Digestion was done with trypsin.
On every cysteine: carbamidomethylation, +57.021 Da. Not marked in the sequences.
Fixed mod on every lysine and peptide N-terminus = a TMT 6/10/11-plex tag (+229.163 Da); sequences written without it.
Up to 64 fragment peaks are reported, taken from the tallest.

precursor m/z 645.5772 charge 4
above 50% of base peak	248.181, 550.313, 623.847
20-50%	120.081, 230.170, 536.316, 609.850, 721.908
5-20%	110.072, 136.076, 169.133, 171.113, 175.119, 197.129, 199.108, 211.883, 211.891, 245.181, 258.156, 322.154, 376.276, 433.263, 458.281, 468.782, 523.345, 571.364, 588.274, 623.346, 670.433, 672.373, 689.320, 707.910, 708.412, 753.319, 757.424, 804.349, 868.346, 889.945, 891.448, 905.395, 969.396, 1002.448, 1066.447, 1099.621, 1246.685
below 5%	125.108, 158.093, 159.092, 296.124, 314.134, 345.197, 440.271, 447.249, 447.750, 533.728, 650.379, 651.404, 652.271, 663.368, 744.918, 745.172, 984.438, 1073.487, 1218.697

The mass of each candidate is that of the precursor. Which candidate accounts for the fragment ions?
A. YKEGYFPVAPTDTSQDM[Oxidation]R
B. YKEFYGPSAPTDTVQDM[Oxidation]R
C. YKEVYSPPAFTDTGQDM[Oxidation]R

A, which is YKEGYFPVAPTDTSQDM[Oxidation]R. How many b and y ions does each candidate match? 17 for A, 6 for B and 4 for C.

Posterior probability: 0.99
Assigned peaks: F immonium (120.081) | Y immonium (136.076) | y1-NH3 (158.093) | int(PV-CO) (169.133) | int(VA) (171.113) | y1 (175.119) | int(PV) (197.129) | int(PT) (199.108) | intact tag (230.170) | y2-CH4SO (258.156) | int(PTD-H2O) (296.124) | int(PTD) (314.134) | y2 (322.154) | b3^2 (440.271) | b4^2 (468.782) | y9^2 (533.728) | b5^2 (550.313) | y5-CH4SO (588.274) | b6^2 (623.847) | y5 (652.271) | b7-H2O^2 (663.368) | b7^2 (672.373) | y6-CH4SO (689.320) | b8^2 (721.908) | y6 (753.319) | b9^2 (757.424) | y7-CH4SO (804.349) | y7 (868.346) | y8-CH4SO (905.395) | y8 (969.396) | y9-CH4SO (1002.448) | y9 (1066.447) | y10-CH4SO (1073.487) | b5 (1099.621) | a6 (1218.697) | b6 (1246.685)